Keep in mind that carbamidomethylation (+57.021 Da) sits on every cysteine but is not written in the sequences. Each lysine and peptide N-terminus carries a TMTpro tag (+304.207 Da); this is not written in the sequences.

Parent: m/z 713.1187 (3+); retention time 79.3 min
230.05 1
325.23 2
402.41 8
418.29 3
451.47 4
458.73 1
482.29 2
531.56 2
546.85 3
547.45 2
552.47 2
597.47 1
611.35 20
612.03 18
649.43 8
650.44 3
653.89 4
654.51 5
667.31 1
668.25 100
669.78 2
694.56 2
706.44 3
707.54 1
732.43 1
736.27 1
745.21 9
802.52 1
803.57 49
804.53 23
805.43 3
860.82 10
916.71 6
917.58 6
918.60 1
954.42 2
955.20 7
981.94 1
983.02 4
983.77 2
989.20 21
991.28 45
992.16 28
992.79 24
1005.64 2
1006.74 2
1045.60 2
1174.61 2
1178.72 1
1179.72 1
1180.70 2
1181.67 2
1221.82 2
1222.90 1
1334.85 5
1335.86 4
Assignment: ILKEELPGPTK, probability 0.99
Mods: only the fixed ones
Elemental formula: C80[13C]21H172N16[15N]6O26
Calculated mass: 2136.3340 Da
Precursor error: +0.1 ppm
Share of listed intensity explained: 57%
Bonds covered: 8 of 10
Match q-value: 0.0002
Protein: Rod cGMP-specific 3',5'-cyclic phosphodiesterase subunit beta (Pde6b, P23440)
Protein positions: 488-498
Taxon: Mus musculus
Residues the ladder does not order: L2-K3, P9-T10
What each peak is: 451.47 is y1, 649.43 is y3, 706.44 is y4, 803.57 is y5, 402.41 is y5++, 916.71 is y6, 1045.60 is y7, 860.82 is y10++, 418.29 is b1, 482.29 is b3++, 546.85 is b4++, 1221.82 is b5, 611.35 is b5++, 1334.85 is b6, 668.25 is b6++, 745.21 is b8++, 650.44 is y3 isotope, 707.54 is y4 isotope, 804.53 is y5 isotope, 1222.90 is b5 isotope, 1335.86 is b6 isotope

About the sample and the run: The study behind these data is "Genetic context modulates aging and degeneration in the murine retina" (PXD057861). The sample analysed here came from Mus musculus. Experimental condition: material: retina; mixed conditions: nine mouse strains at 4, 12 and 18 months, both sexes, plus pooled carrier channel. Cleavage enzyme: trypsin. MS/MS on Orbitrap Eclipse, fragmentation by CID. Fragments were measured at unit resolution, so match them within 0.5 m/z.